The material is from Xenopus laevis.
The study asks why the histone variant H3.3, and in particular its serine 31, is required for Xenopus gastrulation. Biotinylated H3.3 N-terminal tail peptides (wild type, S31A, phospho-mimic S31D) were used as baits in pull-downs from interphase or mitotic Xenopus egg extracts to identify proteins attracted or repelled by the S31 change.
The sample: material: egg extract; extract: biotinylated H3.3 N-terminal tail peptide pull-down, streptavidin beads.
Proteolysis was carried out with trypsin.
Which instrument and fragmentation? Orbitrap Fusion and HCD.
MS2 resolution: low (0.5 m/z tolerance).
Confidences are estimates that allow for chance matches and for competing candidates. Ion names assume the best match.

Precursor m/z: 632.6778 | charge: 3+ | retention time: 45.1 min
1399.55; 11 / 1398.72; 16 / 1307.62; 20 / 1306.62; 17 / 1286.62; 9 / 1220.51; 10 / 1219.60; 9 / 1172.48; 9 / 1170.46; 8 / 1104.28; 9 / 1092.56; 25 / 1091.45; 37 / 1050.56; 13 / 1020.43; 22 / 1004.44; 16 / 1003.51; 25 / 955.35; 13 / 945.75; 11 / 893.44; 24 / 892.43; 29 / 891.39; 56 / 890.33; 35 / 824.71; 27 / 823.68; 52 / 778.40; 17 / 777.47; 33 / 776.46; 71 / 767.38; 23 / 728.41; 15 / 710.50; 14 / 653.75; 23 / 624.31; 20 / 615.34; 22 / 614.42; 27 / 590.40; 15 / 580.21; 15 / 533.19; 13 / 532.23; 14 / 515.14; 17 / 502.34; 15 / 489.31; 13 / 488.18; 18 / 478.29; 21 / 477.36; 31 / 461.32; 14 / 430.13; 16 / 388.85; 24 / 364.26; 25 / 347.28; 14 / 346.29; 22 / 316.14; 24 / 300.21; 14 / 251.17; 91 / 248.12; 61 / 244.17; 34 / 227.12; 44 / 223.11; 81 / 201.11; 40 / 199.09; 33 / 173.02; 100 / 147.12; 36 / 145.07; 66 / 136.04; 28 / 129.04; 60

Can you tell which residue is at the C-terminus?
Lysine, written K.

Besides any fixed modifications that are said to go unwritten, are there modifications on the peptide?
None to report.

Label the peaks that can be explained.
251.17 b2; 223.11 a2; 248.12 y2; 129.04 y1-18; 823.68 y15^2; 147.12 y1; 890.33 y8; 477.36 b4; 1003.51 y9; 364.26 b3; 653.75 y12^2; 767.38 b14^2 or y14^2; 346.29 b3-18 or y3-17; 1306.62 y12; 1004.44 y9 13C; 590.40 b5; 502.34 y9^2; 1219.60 y11

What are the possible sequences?
HLLLLSSELANARDDTK, very strong

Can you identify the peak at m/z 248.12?
m/z: 248.12 | Ion: y2 | Description: the last 2 residues (TK), charge 1+

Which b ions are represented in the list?
b2, b3, b4 and b5.